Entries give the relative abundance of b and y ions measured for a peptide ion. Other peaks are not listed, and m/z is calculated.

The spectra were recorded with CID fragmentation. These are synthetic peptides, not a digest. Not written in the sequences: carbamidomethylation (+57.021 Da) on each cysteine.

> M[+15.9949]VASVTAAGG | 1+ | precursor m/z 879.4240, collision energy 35
318.148	11	b3
504.249	11	b5
562.283	9	y7
605.296	15	b6
633.320	11	y8
676.333	44	b7
747.371	100	b8
804.392	52	b9

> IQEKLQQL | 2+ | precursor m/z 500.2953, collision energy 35
242.150	55	b2
250.147	1	b4(2+)
260.160	16	y2
315.203	1	y5(2+)
370.719	10	b6(2+)
371.193	14	b3
379.724	3	y6(2+)
388.219	7	y3
434.748	68	b7(2+)
443.753	49	y7(2+)
612.372	9	b5
629.398	13	y5
740.430	40	b6
758.441	100	y6
868.489	6	b7
886.499	7	y7

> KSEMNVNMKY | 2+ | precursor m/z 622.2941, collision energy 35
182.081	5	y1
216.134	4	b2
310.176	20	y2
327.668	4	y5(2+)
345.177	6	b3
384.689	1	y6(2+)
402.189	3	b7(2+)
441.217	29	y3
450.209	5	y7(2+)
467.710	7	b8(2+)
476.217	11	b4
514.731	6	y8(2+)
531.757	45	b9(2+)
555.260	20	y4
558.247	3	y9(2+)
590.260	19	b5
654.328	7	y5
689.329	27	b6
768.371	13	y6
803.372	32	b7
899.411	16	y7
934.412	100	b8
1028.454	13	y8
1062.507	18	b9
1115.486	46	y9

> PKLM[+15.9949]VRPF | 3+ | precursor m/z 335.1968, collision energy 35
166.086	7	y1
226.155	7	b2
263.139	14	y2
339.239	5	b3
371.226	19	b6(2+)
389.718	17	y6(2+)
419.240	26	y3
453.765	100	y7(2+)
518.309	19	y4

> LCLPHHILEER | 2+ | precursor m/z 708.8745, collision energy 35
274.122	16	b2
304.162	19	y2
311.163	2	b5(2+)
330.190	2	y5(2+)
379.692	2	b6(2+)
387.206	8	b3
398.719	5	y6(2+)
433.204	8	y3
436.234	1	b7(2+)
467.249	32	y7(2+)
484.259	9	b4
492.776	2	b8(2+)
515.775	40	y8(2+)
546.288	26	y4
557.297	2	b9(2+)
572.317	28	y9(2+)
621.318	11	b5
652.332	22	y10(2+)
659.372	25	y5
758.377	9	b6
796.431	46	y6
871.461	17	b7
933.490	15	y7
984.545	9	b8
1030.543	100	y8
1113.587	16	b9
1143.627	10	y9
1242.630	14	b10

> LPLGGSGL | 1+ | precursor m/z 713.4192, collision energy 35
211.144	5	b2
276.155	3	y3
324.228	17	b3
333.177	1	y4
381.250	14	b4
390.198	14	y5
438.271	18	b5
503.282	19	y6
525.303	31	b6
582.325	33	b7
600.335	100	y7

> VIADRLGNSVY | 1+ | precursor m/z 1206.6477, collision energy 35
555.325	6	b5
668.409	1	b6
725.430	2	b7
808.431	100	y7
839.473	5	b8
923.458	3	y8
926.505	9	b9
994.495	3	y9
1025.574	21	b10
1107.579	2	y10

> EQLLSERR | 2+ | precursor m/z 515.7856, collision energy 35
175.119	30	y1
258.108	15	b2
274.151	4	y4(2+)
330.693	5	y5(2+)
331.220	79	y2
371.193	15	b3
387.235	16	y6(2+)
428.730	3	b7(2+)
451.264	100	y7(2+)
460.263	6	y3
484.277	15	b4
547.295	14	y4
571.309	5	b5
660.379	11	y5
700.351	13	b6
773.463	8	y6
856.452	30	b7
901.521	3	y7

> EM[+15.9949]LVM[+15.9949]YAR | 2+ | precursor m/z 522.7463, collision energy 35
175.119	9	y1
246.156	15	y2
277.085	4	b2
384.707	10	y6(2+)
390.169	3	b3
409.219	51	y3
458.225	2	y7(2+)
489.238	2	b4
556.255	100	y4
636.273	1	b5
655.323	30	y5
768.407	23	y6
870.374	2	b7

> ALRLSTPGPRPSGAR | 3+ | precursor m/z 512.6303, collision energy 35
175.119	11	y1
185.128	7	b2
244.135	14	y5(2+)
303.178	2	y3
341.230	14	b3
370.227	5	b7(2+)
390.210	6	y4
398.737	4	b8(2+)
399.222	4	y8(2+)
447.749	19	y9(2+)
454.314	8	b4
487.262	53	y5
498.273	100	y10(2+)
525.314	19	b10(2+)
541.346	27	b5
573.841	2	b11(2+)
598.331	94	y12(2+)
617.357	5	b12(2+)
642.393	33	b6
643.363	13	y6
645.867	24	b13(2+)
676.381	2	y13(2+)
681.386	85	b14(2+)
739.446	3	b7
740.416	2	y7
796.468	18	b8
797.438	8	y8
894.490	2	y9

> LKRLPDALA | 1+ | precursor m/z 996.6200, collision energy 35
398.287	18	b3
486.256	1	y5
511.371	6	b4
608.424	3	b5
723.451	1	b6
755.441	8	y7
794.488	35	b7
883.536	5	y8
907.572	100	b8

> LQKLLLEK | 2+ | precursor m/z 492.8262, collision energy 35
147.113	2	y1
242.150	27	b2
276.155	5	y2
370.245	2	b3
372.255	5	y6(2+)
389.239	9	y3
436.284	12	y7(2+)
483.329	12	b4
502.324	9	y4
596.413	7	b5
615.408	35	y5
709.497	7	b6
743.503	100	y6
838.540	11	b7
871.561	3	y7

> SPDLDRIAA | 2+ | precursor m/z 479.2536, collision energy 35
161.092	7	y2
185.092	9	b2
274.176	1	y3
300.119	10	b3
342.669	5	b6(2+)
387.211	2	y7(2+)
399.211	14	b7(2+)
413.203	11	b4
430.277	5	y4
434.730	100	b8(2+)
435.738	31	y8(2+)
528.230	4	b5
545.304	27	y5
658.388	13	y6
684.331	8	b6
773.415	25	y7
797.415	23	b7
868.452	4	b8

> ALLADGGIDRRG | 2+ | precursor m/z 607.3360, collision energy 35
185.128	2	b2
232.140	3	y2
298.213	6	b3
337.191	4	y6(2+)
365.701	100	y7(2+)
369.250	2	b4
388.242	34	y3
423.215	3	y8(2+)
458.733	2	y9(2+)
484.277	6	b5
491.769	3	b10(2+)
515.275	7	y10(2+)
541.298	8	b6
569.820	6	b11(2+)
571.817	5	y11(2+)
598.320	67	b7
673.374	3	y6
711.404	4	b8
730.395	8	y7
826.430	15	b9
916.460	1	y9
982.532	2	b10